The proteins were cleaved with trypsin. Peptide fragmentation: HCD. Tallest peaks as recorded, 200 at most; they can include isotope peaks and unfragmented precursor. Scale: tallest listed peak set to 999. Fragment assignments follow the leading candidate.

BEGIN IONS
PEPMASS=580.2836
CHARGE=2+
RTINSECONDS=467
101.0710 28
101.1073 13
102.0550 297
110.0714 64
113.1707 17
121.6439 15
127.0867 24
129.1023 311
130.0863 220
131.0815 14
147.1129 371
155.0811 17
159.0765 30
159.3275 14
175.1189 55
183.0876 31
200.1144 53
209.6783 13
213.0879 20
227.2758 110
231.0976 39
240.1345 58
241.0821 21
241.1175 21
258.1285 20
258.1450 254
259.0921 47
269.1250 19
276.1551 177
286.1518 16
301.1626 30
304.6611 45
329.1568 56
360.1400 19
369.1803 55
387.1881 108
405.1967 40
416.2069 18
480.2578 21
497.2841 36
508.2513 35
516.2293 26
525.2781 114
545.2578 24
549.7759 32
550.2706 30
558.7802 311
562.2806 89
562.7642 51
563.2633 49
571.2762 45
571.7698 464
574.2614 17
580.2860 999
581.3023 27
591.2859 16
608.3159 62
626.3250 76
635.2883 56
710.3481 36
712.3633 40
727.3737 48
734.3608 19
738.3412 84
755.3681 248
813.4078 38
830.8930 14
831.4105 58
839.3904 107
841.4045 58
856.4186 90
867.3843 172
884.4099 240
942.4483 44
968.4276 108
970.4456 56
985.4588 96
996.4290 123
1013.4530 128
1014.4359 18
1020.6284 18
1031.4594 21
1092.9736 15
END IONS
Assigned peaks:
580.2860,p^2
571.7698,p-NH3^2
147.1129,y1
129.1023,y1-H2O
102.0550,immonium E
258.1450,y2-H2O
755.3681,b6
884.4099,b7
130.0863,y1-NH3
276.1551,y2
867.3843,b7-NH3
1013.4530,b8
996.4290,b8-NH3
525.2781,b4
387.1881,y3-H2O
985.4588,a8
856.4186,a7
738.3412,b6-NH3
626.3250,b5
608.3159,b5-H2O
831.4105,y7
329.1568,b2
635.2883,y5
369.1803,b6-H2O^2
200.1144,b1
727.3737,a6
259.0921,EE internal
571.2762,p-H2O^2
304.6611,b5-H2O^2
942.4483,y8-H2O
405.1967,y3
231.0976,TE internal
497.2841,a4
508.2513,b4-NH3
301.1626,a2
516.2293,y4-H2O
241.0821,EE-H2O internal
213.0879,TE-H2O internal
360.1400,TEE internal
734.3608,y6
416.2069,y7^2
101.1073,immonium K
Candidates, best first:
- (carb)-REPVTEEEK - strong, 90%
Modified residues: carbamylation on the N-terminus
Bond coverage: 8 of 8
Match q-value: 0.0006
Order not fixed by the main ion series: none